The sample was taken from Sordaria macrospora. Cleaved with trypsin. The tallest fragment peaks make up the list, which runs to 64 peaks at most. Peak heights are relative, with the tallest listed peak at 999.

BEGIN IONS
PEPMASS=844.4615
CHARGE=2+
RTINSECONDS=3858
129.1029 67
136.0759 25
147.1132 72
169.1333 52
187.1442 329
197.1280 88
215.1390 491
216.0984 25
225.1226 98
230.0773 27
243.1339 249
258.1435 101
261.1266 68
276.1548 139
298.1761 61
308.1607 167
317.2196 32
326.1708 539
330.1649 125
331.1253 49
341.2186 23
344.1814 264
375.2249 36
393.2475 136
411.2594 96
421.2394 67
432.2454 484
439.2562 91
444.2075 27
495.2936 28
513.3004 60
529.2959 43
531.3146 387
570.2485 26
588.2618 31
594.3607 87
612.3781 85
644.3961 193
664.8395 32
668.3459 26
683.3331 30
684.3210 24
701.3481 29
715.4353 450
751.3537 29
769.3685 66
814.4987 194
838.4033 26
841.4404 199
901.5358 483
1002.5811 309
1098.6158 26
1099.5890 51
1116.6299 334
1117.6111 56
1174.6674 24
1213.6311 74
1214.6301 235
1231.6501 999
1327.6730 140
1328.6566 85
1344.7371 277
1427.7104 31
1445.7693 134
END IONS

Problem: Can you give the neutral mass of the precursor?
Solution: Taking the proton mass 1.00728 off the m/z and then multiplying by 2 gives 1686.908 Da.

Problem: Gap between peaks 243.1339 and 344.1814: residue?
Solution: Peak-to-peak difference 101.0475; matches threonine (T), residue mass 101.0477.

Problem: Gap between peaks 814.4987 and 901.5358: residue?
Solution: The interval measures 87.0371 and matches serine (S), residue mass 87.0320.

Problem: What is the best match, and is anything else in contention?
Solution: ELTIDNTSVAIVGVEK, 99%

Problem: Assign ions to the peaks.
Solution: y1-H2O at 129.1029, y1 at 147.1132, a2 at 215.1390, int NT at 216.0984, b2-H2O at 225.1226, int DN at 230.0773, b2 at 243.1339, y2-H2O at 258.1435, y2 at 276.1548, b3-H2O at 326.1708, int TID at 330.1649, int DNT at 331.1253, int AIVG at 341.2186, b3 at 344.1814, y3 at 375.2249, y4 at 432.2454, b4-H2O at 439.2562, int TIDN at 444.2075, y5-H2O at 513.3004, y5 at 531.3146, y6 at 644.3961, y7 at 715.4353, b7-H2O at 769.3685, y8 at 814.4987, y9 at 901.5358, y10 at 1002.5811, y11-H2O at 1098.6158, y11-NH3 at 1099.5890, y11 at 1116.6299, y12-H2O at 1213.6311, y12-NH3 at 1214.6301, y12 at 1231.6501, y13 at 1344.7371, y14 at 1445.7693

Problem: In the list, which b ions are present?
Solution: b2 and b3.

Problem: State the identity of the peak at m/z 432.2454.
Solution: The peak at m/z 432.2454 is y4: the last 4 residues (GVEK), charge 1+.

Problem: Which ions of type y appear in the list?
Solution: y1, y2, y3, y4, y5, y6, y7, y8, y9, y10, y11, y12, y13 and y14.